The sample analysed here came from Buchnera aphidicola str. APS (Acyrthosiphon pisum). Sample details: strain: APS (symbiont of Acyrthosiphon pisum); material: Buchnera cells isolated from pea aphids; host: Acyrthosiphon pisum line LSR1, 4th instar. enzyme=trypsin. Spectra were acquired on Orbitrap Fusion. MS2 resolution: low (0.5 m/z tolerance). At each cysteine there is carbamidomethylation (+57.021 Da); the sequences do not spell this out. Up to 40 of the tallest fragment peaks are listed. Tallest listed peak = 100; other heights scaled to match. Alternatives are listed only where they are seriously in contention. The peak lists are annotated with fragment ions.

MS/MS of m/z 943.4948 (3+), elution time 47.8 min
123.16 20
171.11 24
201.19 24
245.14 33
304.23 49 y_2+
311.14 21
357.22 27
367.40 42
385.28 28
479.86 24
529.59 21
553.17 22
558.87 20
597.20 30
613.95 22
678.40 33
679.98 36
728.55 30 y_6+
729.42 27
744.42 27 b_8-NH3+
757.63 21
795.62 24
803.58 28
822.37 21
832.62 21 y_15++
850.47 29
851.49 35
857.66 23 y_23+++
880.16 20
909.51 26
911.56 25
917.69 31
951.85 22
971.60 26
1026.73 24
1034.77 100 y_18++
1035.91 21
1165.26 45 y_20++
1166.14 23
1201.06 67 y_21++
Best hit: GNSAVANFPFCTIKPNIGIVPVIDER
Est. probability: 60%
Alternatives: other, 40%
Measured neutral mass: 2827.463 Da